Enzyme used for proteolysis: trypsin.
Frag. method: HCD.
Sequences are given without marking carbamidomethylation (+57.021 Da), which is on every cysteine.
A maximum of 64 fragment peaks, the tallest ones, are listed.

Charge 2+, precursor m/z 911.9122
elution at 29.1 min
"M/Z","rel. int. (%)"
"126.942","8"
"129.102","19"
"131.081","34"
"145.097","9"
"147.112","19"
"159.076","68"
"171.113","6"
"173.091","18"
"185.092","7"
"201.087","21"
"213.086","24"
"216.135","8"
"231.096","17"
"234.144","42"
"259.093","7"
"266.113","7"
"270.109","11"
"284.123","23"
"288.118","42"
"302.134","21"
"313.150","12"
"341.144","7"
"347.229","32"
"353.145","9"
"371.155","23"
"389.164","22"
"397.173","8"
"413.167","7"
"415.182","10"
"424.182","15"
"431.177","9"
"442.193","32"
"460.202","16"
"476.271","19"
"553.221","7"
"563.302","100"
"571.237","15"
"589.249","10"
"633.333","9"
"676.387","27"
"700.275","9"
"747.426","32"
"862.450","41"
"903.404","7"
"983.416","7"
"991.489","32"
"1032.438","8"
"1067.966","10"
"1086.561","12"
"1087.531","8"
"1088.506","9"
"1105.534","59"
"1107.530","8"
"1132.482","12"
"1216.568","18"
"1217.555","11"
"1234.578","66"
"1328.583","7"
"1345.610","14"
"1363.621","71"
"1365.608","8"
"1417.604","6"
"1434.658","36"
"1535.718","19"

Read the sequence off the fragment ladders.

The precursor sits at m/z 911.9122 with charge 2+, so the neutral mass is 1821.810 Da.

y ladder, read from the C-terminal end, beginning with water plus a proton (19.018):
y1 147.112: +128.094 = K
y2 234.144: +87.032 = S
y3 347.229: +113.085 = L/I
y4 476.271: +129.042 = E
y5 563.302: +87.031 = S
y6 676.387: +113.085 = L/I
y7 747.426: +71.039 = A
y8 862.450: +115.024 = D
y9 991.489: +129.039 = E
y10 1105.534: +114.045 = N
y11 1234.578: +129.044 = E
y12 1363.621: +129.043 = E
y13 1434.658: +71.037 = A
y14 1535.718: +101.060 = T
What is left from the last y ion to MH+: 287.10 = an open gap

Reading the b ions from the N-terminus, with a proton (1.007) as the start:
b2 159.076: +158.069 = tentatively A + S, or G + T, order unknown
b3 288.118: +129.042 = E
b4 389.164: +101.046 = T
b5 460.202: +71.038 = A
b6 589.249: +129.047 = E

Combined: [158.069]ETAEENEDALSELSK. These steps give only the mass of each gap. I and L are not distinguished.

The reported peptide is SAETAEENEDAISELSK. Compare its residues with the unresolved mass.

SA weighs 158.069, for the gap of 158.069.
Its calculated mass is 1821.812 Da, and the precursor gives 1821.810.

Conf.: 0.99
Peak assignments: 129.102 -> y1-H2O, 131.081 -> a2, 145.097 -> internal-TA-CO, 147.112 -> y1, 159.076 -> b2, 173.091 -> internal-TA, 201.087 -> internal-AE, 213.086 -> internal-ET-H2O, 216.135 -> y2-H2O, 231.096 -> internal-ET, 234.144 -> y2, 259.093 -> internal-EE, 270.109 -> b3-H2O, 284.123 -> internal-AET-H2O, 288.118 -> b3, 302.134 -> internal-AET, 347.229 -> y3, 371.155 -> b4-H2O, 389.164 -> b4, 431.177 -> internal-ETAE, 442.193 -> b5-H2O, 460.202 -> b5, 476.271 -> y4, 563.302 -> y5, 571.237 -> b6-H2O, 589.249 -> b6, 676.387 -> y6, 700.275 -> b7-H2O, 747.426 -> y7, 862.450 -> y8, 903.404 -> precursor-NH3 2+, 991.489 -> y9, 1087.531 -> y10-H2O, 1088.506 -> y10-NH3, 1105.534 -> y10, 1216.568 -> y11-H2O, 1217.555 -> y11-NH3, 1234.578 -> y11, 1345.610 -> y12-H2O, 1363.621 -> y12, 1434.658 -> y13, 1535.718 -> y14